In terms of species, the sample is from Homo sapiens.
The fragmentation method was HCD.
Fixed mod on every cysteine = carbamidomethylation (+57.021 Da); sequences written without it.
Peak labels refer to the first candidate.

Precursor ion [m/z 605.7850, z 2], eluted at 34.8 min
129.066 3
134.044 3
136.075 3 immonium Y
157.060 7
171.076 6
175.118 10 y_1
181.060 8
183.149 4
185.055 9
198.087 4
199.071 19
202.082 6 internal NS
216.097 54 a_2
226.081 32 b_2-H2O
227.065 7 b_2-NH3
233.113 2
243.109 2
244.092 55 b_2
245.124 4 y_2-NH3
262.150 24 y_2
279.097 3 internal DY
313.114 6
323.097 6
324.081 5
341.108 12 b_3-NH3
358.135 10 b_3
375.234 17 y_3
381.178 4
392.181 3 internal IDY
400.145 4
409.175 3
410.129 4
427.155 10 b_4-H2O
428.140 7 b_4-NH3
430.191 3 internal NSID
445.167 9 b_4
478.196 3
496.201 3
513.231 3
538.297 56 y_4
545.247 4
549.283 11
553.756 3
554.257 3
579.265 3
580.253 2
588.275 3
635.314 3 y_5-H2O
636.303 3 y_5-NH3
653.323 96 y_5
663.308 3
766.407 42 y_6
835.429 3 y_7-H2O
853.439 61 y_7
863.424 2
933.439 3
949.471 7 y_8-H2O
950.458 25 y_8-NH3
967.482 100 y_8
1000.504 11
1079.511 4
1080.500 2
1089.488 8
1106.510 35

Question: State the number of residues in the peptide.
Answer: It has 10 residues.

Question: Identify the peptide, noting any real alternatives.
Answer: NENSIDYISR (0.99)